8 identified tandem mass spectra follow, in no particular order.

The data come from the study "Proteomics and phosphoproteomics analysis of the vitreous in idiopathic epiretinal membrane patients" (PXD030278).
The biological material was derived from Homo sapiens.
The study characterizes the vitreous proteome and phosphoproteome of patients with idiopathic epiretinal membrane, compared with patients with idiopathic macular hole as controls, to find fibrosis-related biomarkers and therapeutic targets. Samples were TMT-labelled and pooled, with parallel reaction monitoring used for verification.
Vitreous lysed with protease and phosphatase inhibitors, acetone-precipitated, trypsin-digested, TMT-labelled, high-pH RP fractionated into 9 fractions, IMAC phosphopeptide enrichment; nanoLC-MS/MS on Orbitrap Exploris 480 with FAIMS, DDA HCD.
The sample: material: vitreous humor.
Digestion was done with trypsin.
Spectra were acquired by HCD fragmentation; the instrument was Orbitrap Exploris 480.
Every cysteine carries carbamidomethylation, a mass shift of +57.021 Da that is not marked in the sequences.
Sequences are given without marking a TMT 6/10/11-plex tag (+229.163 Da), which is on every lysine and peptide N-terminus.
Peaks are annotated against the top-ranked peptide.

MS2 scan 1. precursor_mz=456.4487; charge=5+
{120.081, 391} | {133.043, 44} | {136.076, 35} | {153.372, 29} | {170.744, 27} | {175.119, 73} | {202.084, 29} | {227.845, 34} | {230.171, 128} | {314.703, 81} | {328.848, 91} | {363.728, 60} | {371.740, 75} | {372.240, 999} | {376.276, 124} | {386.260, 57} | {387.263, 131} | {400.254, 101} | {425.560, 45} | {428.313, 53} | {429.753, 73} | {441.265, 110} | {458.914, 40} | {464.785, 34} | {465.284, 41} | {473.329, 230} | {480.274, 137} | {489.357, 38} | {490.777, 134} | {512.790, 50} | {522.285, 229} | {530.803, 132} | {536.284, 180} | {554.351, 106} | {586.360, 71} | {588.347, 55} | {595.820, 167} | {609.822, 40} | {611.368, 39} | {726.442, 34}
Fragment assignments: 175.119 -> y1 +R, 372.240 -> y4²⁺ +PNK, 429.753 -> y5²⁺ +D, 480.274 -> y6²⁺ +T, 530.803 -> y7²⁺ +T, 314.703 -> b3²⁺ +ELR, 536.284 -> b6²⁺ +PWC, 609.822 -> b7²⁺ +F, 726.442 -> y4-NH3, 363.728 -> y4-NH3²⁺, 522.285 -> y7-NH3²⁺, 595.820 -> y8-NH3²⁺, 611.368 -> b3-NH3, 120.081 -> imm(F), 133.043 -> imm(C(cam)), 230.171 -> tag ion
Proposed peptide: ELRPWCFTTDPNKR
Conf.: 0.99
Lower-ranked matches: -
Bond coverage: 7 of 13

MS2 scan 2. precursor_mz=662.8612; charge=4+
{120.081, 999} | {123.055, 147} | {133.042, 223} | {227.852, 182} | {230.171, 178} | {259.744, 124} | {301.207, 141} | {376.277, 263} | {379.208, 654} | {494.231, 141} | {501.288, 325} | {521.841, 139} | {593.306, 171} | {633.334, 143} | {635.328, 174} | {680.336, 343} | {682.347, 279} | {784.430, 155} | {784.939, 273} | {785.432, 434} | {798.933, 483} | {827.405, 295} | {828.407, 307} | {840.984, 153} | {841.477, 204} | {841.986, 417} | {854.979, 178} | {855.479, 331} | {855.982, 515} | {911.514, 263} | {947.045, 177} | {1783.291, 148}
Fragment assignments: 379.208 -> y3 +GFR, 494.231 -> y4 +D, 593.306 -> y5 +V, 680.336 -> y6 +S, 827.405 -> y7 +F, 301.207 -> b1 +A, 501.288 -> b3 +AE, 854.979 -> b14²⁺, 911.514 -> b15²⁺ +I, 120.081 -> imm(F), 133.042 -> imm(C(cam)), 230.171 -> tag ion, 828.407 -> y7+i, 855.479 -> b14²⁺+i, 855.982 -> b14²⁺+2i
Proposed peptide: AAECPAGFVRPPLIIFSVDGFR
Conf.: 0.90
Lower-ranked matches: -
Bond coverage: 8 of 21

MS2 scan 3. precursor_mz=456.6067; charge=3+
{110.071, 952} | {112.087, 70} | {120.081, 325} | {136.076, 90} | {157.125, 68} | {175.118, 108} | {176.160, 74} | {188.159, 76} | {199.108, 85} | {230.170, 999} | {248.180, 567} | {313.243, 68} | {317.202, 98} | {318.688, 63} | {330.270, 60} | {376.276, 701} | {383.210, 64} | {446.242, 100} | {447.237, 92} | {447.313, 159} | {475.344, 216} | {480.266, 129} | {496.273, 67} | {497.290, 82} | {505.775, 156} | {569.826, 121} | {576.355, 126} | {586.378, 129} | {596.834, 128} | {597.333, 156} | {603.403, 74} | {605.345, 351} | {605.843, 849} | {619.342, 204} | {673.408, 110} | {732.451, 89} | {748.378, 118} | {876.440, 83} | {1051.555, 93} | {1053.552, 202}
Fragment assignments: 376.276 -> y1 +K, 475.344 -> y2 +V, 603.403 -> y3 +Q, 732.451 -> y4 +E, 317.202 -> b1 +S, 480.266 -> b2 +Y, 318.688 -> b3²⁺ +R, 383.210 -> b4²⁺ +E, 447.237 -> b5²⁺ +Q, 586.378 -> y3-NH3, 619.342 -> b3-NH3, 748.378 -> b4-NH3, 876.440 -> b5-NH3, 112.087 -> imm(R-NH3), 136.076 -> imm(Y), 230.170 -> tag ion
Proposed peptide: SYREQVK
Conf.: 0.99
Lower-ranked matches: -
Bond coverage: 6 of 6

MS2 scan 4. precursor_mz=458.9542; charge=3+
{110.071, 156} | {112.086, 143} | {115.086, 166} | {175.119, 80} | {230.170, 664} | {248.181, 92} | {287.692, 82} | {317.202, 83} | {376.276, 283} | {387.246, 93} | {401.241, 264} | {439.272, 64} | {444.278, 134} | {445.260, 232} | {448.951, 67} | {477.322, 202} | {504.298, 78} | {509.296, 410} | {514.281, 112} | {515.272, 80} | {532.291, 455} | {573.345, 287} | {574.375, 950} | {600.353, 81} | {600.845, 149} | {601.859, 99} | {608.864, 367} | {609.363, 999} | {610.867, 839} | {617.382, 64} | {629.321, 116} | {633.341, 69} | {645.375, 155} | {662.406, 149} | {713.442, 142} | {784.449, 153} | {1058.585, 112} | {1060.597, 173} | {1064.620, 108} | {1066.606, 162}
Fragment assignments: 376.276 -> y1 +K, 477.322 -> y2 +T, 574.375 -> y3 +P, 287.692 -> y3²⁺, 317.202 -> b1 +S, 445.260 -> b2 +Q, 532.291 -> b3 +S, 645.375 -> b4 +L, 401.241 -> b5²⁺ +R, 514.281 -> b3-H2O, 784.449 -> b5-NH3, 504.298 -> a3, 617.382 -> a4, 112.086 -> imm(R-NH3), 230.170 -> tag ion
Proposed peptide: SQSLRPTK
Conf.: 0.99
Lower-ranked matches: -
Bond coverage: 7 of 7

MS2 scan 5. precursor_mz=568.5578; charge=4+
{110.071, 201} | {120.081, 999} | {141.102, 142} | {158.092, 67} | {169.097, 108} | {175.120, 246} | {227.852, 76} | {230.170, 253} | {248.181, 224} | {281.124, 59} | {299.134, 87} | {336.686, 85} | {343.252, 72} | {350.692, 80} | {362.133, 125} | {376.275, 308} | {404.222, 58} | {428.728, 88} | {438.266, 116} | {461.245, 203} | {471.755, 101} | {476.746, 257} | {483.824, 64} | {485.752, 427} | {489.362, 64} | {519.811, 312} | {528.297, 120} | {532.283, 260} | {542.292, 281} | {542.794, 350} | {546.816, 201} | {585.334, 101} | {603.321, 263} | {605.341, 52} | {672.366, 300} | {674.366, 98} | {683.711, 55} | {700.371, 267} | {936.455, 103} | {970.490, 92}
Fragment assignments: 175.120 -> y1 +R, 404.222 -> y4 +SAA, 461.245 -> y5 +G, 532.283 -> y6 +A, 603.321 -> y7 +A, 700.371 -> y8 +P, 350.692 -> y8²⁺, 438.266 -> b2 +AH, 585.334 -> b3 +F, 672.366 -> b4 +S, 336.686 -> b4²⁺, 428.728 -> b6²⁺ +PS, 970.490 -> b7 +N, 485.752 -> b7²⁺, 542.292 -> b8²⁺ +I, 158.092 -> y1-NH3, 476.746 -> b7-H2O²⁺, 141.102 -> int PA-CO, 169.097 -> int PA, 281.124 -> int PSN-H2O, 299.134 -> int PSN, 110.071 -> imm(H), 120.081 -> imm(F), 230.170 -> tag ion, 542.794 -> b8²⁺+i
Proposed peptide: AHFSPSNIILDFPAAGSAAR
Conf.: 0.99
Lower-ranked matches: -
Bond coverage: 12 of 19

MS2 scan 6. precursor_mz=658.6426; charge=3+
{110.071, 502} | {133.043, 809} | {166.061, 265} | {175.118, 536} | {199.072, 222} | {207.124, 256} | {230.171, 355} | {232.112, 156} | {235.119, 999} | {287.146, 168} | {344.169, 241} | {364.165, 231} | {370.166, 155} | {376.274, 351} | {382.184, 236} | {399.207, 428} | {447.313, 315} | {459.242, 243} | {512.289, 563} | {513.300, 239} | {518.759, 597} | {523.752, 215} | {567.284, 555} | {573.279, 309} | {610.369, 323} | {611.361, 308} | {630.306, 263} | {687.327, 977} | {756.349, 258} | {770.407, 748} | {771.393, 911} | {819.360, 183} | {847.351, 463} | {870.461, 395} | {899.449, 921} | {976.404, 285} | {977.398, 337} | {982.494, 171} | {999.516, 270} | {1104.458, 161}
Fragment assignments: 175.118 -> y1 +R, 399.207 -> y3 +SH, 512.289 -> y4 +L, 611.361 -> y5 +V, 771.393 -> y6 +C, 870.461 -> y7 +V, 459.242 -> b2 +DN, 573.279 -> b3 +N, 630.306 -> b4 +G, 687.327 -> b5 +G, 847.351 -> b6 +C, 976.404 -> b7 +E, 1104.458 -> b8 +Q, 382.184 -> y3-NH3, 819.360 -> a6, 110.071 -> imm(H), 133.043 -> imm(C(cam)), 230.171 -> tag ion
Proposed peptide: DNNGGCEQVCVLSHR
Conf.: 0.99
Lower-ranked matches: -
Bond coverage: 12 of 14

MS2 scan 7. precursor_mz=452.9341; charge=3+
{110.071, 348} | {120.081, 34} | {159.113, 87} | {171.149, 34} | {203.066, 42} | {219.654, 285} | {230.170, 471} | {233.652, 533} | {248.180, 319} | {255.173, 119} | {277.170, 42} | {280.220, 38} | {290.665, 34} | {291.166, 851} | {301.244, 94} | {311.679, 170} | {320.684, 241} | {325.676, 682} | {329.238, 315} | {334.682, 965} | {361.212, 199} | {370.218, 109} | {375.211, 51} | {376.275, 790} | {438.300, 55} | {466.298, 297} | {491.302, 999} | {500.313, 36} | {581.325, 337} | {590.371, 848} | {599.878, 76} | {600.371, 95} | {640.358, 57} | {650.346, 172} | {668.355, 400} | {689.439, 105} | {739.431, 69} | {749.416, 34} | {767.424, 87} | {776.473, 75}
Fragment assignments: 376.275 -> y1 +K, 491.302 -> y2 +D, 590.371 -> y3 +V, 689.439 -> y4 +V, 776.473 -> y5 +S, 329.238 -> b1 +V, 466.298 -> b2 +H, 233.652 -> b2²⁺, 581.325 -> b3 +D, 291.166 -> b3²⁺, 668.355 -> b4 +S, 334.682 -> b4²⁺, 767.424 -> b5 +V, 650.346 -> b4-H2O, 325.676 -> b4-H2O²⁺, 749.416 -> b5-H2O, 375.211 -> b5-H2O²⁺, 301.244 -> a1, 438.300 -> a2, 640.358 -> a4, 739.431 -> a5, 203.066 -> int DS, 110.071 -> imm(H), 230.170 -> tag ion
Proposed peptide: VHDSVVDK
Conf.: 0.99
Lower-ranked matches: -
Bond coverage: 7 of 7

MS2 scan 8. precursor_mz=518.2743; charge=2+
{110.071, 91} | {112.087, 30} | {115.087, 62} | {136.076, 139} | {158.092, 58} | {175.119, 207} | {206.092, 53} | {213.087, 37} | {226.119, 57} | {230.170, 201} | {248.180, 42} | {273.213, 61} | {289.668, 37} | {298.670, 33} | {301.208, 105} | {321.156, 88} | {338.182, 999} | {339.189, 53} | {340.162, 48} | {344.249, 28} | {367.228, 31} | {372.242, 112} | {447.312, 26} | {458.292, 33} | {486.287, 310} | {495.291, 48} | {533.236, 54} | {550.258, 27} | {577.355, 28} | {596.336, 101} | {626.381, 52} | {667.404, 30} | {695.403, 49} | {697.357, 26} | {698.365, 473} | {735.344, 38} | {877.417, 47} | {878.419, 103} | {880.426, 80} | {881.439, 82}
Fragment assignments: 175.119 -> y1 +R, 338.182 -> y2 +Y, 550.258 -> y4 +PD, 735.344 -> y6 +AN, 301.208 -> b1 +A, 372.242 -> b2 +A, 486.287 -> b3 +N, 698.365 -> b5 +PD, 158.092 -> y1-NH3, 321.156 -> y2-NH3, 533.236 -> y4-NH3, 273.213 -> a1, 344.249 -> a2, 458.292 -> a3, 213.087 -> int PD, 112.087 -> imm(R-NH3), 136.076 -> imm(Y), 230.170 -> tag ion
Proposed peptide: AANPDYR
Conf.: 0.99
Lower-ranked matches: -
Bond coverage: 5 of 6